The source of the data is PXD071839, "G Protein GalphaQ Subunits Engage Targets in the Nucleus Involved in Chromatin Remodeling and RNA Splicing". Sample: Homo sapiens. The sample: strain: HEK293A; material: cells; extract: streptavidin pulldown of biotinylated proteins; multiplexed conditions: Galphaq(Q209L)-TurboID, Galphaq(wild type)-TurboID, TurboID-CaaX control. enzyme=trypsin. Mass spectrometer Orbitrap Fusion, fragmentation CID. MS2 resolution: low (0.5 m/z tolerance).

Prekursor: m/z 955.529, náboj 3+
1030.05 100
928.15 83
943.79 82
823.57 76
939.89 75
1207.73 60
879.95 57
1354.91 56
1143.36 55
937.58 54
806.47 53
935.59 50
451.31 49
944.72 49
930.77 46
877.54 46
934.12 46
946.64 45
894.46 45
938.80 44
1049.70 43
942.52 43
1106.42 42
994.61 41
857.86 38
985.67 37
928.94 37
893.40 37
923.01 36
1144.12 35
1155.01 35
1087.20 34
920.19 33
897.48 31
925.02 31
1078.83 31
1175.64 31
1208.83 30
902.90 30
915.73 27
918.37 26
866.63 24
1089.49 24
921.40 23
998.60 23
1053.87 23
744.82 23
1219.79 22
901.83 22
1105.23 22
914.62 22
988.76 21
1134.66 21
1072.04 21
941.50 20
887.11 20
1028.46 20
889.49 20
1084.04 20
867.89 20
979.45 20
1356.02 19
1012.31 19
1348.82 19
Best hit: [+304.2071]-LSLSNM[+15.9949]HTAQLELTQANLQK[+304.2071] (strong, 90%)
PTMs: a TMTpro tag on the N-terminus, oxidation on M6 and a TMTpro tag on K20
Chemical formula: C111[13C]14H212N30[15N]4O39S
Theoretical neutral mass: 2863.5723 Da
Share of listed intensity explained: 28%
Cleavages seen: 8 of 19
From protein: Pericentrin (PCNT, O95613)
Protein positions: 252-271
Species: Homo sapiens
Neutral mass: 2863.565 Da
Peak assignments: 451.31 y1, 806.47 y4, 823.57 b12++, 877.54 y5, 879.95 b13++, 930.77 b14++, 994.61 b15++, 1030.05 b16++, 1087.20 b17++, 1106.42 y7, 1134.66 b18-H2O++, 1207.73 b19++, 1219.79 y8, 1348.82 y9